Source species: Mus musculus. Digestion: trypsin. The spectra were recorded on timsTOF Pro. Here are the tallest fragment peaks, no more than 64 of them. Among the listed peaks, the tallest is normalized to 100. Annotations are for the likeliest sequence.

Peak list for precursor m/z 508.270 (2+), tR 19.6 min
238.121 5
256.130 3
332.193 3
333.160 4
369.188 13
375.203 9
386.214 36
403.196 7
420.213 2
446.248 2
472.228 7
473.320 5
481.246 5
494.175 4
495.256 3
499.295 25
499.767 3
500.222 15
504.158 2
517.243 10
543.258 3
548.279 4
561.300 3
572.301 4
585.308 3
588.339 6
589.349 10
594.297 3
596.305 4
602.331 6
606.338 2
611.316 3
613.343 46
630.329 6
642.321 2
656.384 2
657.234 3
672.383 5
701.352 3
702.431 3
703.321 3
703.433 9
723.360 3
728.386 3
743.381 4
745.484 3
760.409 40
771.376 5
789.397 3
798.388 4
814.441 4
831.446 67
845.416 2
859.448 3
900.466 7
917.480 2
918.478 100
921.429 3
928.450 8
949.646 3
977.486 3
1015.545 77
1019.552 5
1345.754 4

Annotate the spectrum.
ion	m/z
b3-18	238.121
b3	256.130
y3-17	369.188
a4	375.203
y3	386.214
b4	403.196
y4	499.295
b5-17	500.222
b5	517.243
y5-17	596.305
a6	602.331
y5	613.343
b6	630.329
y6-17	743.381
y6	760.409
y7	831.446
y8-18	900.466
y8	918.478

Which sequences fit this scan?
  PSAFNIPNR, 99%

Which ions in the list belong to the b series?
b3, b4, b5 and b6.